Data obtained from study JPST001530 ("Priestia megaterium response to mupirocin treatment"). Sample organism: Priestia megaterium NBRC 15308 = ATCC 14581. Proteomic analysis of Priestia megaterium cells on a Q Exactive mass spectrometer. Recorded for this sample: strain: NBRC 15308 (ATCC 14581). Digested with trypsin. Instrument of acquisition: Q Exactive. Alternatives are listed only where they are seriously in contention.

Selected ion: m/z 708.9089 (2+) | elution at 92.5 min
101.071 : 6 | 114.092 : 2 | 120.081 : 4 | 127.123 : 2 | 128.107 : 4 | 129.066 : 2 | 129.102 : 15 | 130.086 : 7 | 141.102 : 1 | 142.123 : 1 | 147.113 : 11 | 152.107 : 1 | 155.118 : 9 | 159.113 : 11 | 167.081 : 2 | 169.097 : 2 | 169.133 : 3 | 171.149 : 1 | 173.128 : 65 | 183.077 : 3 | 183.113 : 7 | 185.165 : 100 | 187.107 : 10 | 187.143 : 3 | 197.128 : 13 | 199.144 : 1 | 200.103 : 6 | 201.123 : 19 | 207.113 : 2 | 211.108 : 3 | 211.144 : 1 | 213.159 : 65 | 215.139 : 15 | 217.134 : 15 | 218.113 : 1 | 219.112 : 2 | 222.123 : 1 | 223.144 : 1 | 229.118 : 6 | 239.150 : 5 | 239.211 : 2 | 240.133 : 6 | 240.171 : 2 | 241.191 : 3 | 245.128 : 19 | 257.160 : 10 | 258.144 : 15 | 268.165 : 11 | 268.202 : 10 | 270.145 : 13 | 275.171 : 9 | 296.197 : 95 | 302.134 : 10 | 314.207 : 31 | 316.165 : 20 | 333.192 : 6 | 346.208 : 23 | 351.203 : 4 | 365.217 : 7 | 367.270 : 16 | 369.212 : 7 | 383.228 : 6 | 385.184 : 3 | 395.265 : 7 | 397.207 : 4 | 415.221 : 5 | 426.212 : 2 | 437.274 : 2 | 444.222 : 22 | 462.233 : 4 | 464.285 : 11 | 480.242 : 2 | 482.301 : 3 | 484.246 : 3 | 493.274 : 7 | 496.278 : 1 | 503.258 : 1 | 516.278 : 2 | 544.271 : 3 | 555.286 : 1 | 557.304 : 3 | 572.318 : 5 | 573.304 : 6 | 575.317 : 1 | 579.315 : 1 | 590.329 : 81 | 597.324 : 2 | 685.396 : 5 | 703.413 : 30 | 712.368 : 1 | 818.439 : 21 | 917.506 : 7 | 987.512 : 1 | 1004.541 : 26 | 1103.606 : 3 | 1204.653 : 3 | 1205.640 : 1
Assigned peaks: a2 185.165 | b3-H2O 296.197 | y5 590.329 | b2 213.159 | int TV-CO 173.128 | b3 314.207 | y6 703.413 | y9 1004.541 | y3 346.208 | int PFAQ 444.222 | y7 818.439 | int PFA 316.165 | int TV 201.123 | int PF 245.128 | y1-H2O 129.102 | int LT 215.139 | int PF-CO 217.134 | y2-NH3 258.144 | int LT-H2O 197.128 | int VS-CO 159.113 | y1 147.113 | int SVD 302.134 | int VS 187.107 | y2-H2O 257.160 | y2 275.171 | y1-NH3 130.086 | y8 917.506 | int TV-H2O 183.113 | b4-H2O 395.265 | y4 493.274 | imm. Q 101.071 | int DL 229.118 | y5-NH3 573.304 | int AQ 200.103 | int SVDL 415.221 | imm. F 120.081 | y10 1103.606 | b5-H2O 482.301 | y11 1204.653 | int LT-CO 187.143 | int FA 219.112 | int VS-H2O 169.097 | int LP 211.144 | y9-NH3 987.512
Matches:
1. VLTVSVDLPFAQK (near certain, 99%)
PTMs: none
Formula: C66H109N15O19
Mass error: +0.6 ppm
Share of listed intensity explained: 81%
Protein match: Thiol peroxidase (tpx, A0A0B6AM22)
Neutral mass: 1415.803 Da
Stretches of unproven order: V1-L2